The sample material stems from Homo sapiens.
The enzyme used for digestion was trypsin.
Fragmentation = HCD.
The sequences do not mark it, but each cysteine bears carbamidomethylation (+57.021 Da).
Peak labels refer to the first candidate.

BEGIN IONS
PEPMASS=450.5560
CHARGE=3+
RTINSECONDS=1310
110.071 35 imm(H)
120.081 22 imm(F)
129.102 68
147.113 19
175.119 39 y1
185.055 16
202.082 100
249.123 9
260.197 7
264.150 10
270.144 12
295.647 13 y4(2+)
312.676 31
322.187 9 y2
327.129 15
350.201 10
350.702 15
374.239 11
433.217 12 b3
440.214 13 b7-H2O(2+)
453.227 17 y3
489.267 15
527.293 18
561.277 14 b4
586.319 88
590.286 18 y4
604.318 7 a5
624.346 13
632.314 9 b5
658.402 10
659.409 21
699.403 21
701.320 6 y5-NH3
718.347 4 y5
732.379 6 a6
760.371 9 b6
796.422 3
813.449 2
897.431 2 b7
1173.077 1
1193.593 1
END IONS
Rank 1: RFEQAQHMFR
Assignment confidence: confident
Calculated mass: 1348.6459 Da; Precursor mass error: +0.2 ppm; Share of listed intensity explained: 31%; Bond coverage: 7 of 9; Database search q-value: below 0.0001; Protein match: Partitioning defective 3 homolog (PARD3, Q8TEW0); Measured neutral mass: 1348.646 Da; Order taken from the database: R1-E3